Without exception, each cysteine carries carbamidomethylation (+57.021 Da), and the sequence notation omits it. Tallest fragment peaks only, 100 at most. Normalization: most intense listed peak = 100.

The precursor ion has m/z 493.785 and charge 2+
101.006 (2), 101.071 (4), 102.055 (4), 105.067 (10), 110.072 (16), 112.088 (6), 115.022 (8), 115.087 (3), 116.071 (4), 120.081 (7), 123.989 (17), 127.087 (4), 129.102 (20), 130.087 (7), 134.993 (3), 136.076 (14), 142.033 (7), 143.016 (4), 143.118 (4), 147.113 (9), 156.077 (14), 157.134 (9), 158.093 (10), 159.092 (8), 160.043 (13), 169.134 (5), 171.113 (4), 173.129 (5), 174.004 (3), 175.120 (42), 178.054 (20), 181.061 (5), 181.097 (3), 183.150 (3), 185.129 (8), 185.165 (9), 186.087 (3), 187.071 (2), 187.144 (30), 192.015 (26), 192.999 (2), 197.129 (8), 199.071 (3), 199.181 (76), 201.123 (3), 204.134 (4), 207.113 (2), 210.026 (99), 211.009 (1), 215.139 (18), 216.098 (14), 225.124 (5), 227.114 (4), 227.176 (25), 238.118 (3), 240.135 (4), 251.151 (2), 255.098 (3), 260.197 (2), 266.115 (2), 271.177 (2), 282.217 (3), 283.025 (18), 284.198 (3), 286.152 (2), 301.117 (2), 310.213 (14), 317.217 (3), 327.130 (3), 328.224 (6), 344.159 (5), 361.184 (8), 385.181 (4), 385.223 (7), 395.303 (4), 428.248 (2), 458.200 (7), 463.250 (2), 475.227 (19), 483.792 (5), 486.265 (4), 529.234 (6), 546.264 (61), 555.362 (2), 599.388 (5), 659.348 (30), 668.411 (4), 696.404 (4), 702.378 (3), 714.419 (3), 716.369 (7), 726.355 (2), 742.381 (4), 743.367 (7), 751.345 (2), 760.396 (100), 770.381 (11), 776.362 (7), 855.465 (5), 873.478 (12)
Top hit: LLTLANGER
Probability correct: 0.99
Alternatives: nothing close
Monoisotopic mass: 985.5556 Da | Bonds covered: 7 of 8 | Protein match: Dynein axonemal heavy chain 10 (DNAH10, Q8IVF4) | Species: Homo sapiens
Fragment ions:
102.055: immonium E
112.088: immonium R-NH3
157.134: internal LA-CO
158.093: y1-NH3
175.120: y1
185.129: internal LA
186.087: internal AN
187.071: internal GE
187.144: internal LT-CO
197.129: internal LT-H2O
199.181: a2
215.139: internal LT
227.176: b2
238.118: y4++
286.152: y2-H2O
301.117: internal NGE
310.213: b3-H2O
328.224: b3
344.159: y3-NH3
361.184: y3
458.200: y4-NH3
475.227: y4
529.234: y5-NH3
546.264: y5
659.348: y6
742.381: y7-H2O
743.367: y7-NH3
760.396: y7
855.465: y8-H2O
873.478: y8

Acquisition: Sample organism: Homo sapiens. Experimental condition: material: ejaculated spermatozoa. The proteins had been digested by trypsin. Fragmentation was done with HCD.